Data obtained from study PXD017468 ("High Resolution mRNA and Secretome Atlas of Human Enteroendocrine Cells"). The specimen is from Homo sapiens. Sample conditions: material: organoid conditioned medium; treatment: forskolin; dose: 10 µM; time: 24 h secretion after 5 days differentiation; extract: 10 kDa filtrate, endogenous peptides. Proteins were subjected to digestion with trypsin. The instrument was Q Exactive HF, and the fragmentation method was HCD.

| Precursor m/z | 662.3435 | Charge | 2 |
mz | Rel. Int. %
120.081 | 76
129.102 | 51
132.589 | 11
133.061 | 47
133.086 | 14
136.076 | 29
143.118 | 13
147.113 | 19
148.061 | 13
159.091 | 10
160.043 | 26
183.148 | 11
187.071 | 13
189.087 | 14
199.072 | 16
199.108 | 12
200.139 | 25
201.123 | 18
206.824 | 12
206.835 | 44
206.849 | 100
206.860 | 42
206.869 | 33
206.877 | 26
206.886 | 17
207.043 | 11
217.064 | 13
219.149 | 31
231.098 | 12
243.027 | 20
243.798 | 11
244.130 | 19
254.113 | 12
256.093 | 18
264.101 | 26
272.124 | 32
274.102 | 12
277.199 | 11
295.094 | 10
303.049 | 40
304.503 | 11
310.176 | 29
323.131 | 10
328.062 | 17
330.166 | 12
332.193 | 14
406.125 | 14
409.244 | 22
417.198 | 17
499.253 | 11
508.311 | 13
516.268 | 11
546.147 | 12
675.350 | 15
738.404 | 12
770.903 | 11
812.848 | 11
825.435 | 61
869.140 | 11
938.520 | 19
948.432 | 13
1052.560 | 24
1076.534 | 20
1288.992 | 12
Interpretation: DGVNLSTEVVYK [99%]
Modifications: none | Chemical formula: C58H94N14O21 | Monoisotopic mass: 1322.6718 Da | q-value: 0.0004 | Precursor neutral mass: 1322.672 Da
Assignments:
mz,ion
129.102,y_1-H2O
136.076,Imm-Y
147.113,y_1
244.130,a_3
254.113,b_3-H2O
272.124,b_3
310.176,y_2
330.166,int(TEV)
409.244,y_3
417.198,int(STEV)
499.253,b_5
508.311,y_4
738.404,y_6
825.435,y_7
938.520,y_8
1052.560,y_9